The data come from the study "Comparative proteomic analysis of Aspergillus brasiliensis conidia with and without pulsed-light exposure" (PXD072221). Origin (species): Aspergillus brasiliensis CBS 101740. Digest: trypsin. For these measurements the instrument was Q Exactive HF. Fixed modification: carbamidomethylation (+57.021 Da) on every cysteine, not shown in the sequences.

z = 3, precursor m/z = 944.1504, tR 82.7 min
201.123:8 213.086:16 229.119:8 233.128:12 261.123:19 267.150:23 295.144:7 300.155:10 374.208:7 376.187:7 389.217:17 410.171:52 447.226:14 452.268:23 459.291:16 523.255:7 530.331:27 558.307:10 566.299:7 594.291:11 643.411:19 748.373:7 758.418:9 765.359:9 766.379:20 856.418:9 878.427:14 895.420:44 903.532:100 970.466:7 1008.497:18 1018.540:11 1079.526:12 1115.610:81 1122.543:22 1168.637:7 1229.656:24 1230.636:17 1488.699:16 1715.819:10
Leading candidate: FFDLAPYKTFEEINPDPYIAAQLK [99%]
Modifications: none; Theoretical neutral mass: 2829.4265 Da; Matched intensity: 76%; Bonds covered: 11 of 23; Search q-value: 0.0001; Source protein: linoleate 8R-lipoxygenase (ASPBRDRAFT_127895, A0A1L9UH05); Location: 495-518
Annotation:
- internal-DL-CO, 201.12
- internal-PD, 213.09
- internal-DL, 229.12
- internal-PY-CO, 233.13
- internal-PY, 261.12
- a2, 267.15
- b2, 295.14
- internal-DLA, 300.16
- internal-PYI, 374.21
- internal-FDL, 376.19
- internal-PYK, 389.22
- b3, 410.17
- internal-FDLA, 447.23
- y8 2+, 452.27
- y4, 459.29
- b4, 523.26
- y5, 530.33
- y10 2+, 558.31
- a5, 566.30
- b5, 594.29
- y6, 643.41
- internal-PYKTFE, 766.38
- y8, 903.53
- y10, 1115.61
- y11, 1229.66
- b12, 1488.70
- b14, 1715.82